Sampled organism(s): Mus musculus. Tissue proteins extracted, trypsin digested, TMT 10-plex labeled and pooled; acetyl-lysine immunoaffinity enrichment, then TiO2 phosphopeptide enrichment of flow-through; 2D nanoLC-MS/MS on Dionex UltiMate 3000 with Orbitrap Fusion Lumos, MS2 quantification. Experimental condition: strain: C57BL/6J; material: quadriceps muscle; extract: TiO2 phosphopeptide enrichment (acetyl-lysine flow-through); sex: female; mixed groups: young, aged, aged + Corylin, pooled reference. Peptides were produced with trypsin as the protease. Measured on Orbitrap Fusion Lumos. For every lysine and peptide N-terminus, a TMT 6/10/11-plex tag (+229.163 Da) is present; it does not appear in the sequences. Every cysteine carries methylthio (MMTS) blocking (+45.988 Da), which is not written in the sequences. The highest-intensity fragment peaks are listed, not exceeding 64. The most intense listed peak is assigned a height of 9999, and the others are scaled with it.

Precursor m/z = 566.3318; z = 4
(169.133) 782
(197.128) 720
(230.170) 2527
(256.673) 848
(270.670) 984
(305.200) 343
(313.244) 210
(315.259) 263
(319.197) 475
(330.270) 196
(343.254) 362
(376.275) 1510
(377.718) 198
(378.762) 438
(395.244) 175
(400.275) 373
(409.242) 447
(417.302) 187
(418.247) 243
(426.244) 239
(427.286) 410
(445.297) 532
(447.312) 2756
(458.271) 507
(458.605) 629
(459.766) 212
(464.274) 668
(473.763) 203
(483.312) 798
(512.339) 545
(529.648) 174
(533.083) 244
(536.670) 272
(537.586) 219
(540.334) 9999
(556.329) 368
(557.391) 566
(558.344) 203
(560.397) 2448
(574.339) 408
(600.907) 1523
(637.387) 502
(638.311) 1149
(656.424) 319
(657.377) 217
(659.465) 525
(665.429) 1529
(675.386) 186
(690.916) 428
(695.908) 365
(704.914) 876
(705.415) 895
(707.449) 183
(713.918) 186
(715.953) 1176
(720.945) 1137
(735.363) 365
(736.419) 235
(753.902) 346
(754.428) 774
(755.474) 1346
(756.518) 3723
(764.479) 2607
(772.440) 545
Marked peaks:
m/z 376.275: y1
m/z 447.312: y2
m/z 560.397: y3
m/z 659.465: y4
m/z 756.518: y5
m/z 378.762: y5++
m/z 557.391: y6++
m/z 600.907: y7++
m/z 665.429: y8++
m/z 715.953: y9++
m/z 764.479: y10++
m/z 343.254: b1
m/z 400.275: b2
m/z 638.311: b4
m/z 735.363: b5
m/z 753.902: b10++
m/z 656.424: y8-H2O++
m/z 755.474: y10-H2O++
m/z 483.312: b3-H3PO4
m/z 540.334: b4-H3PO4
m/z 637.387: b5-H3PO4
m/z 704.914: b10-H3PO4++
m/z 315.259: a1
m/z 169.133: PV-CO internal
m/z 197.128: PV internal
m/z 417.302: SK-CO internal
m/z 427.286: SK-H2O internal
m/z 445.297: SK internal
m/z 556.329: ESK-H2O internal
m/z 574.339: ESK internal
m/z 675.386: TESK internal
m/z 772.440: PTESK internal
m/z 230.170: cleaved tag
m/z 705.415: b10-H3PO4++ 13C
Top hit: IGT[Phospho]GPPTESKPVIAK, 0.99
Monoisotopic mass: 2261.3005 Da
Intensity explained: 79%
Cleavages seen: 13 of 14
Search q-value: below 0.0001
Species: Mus musculus
Observed mass: 2261.298 Da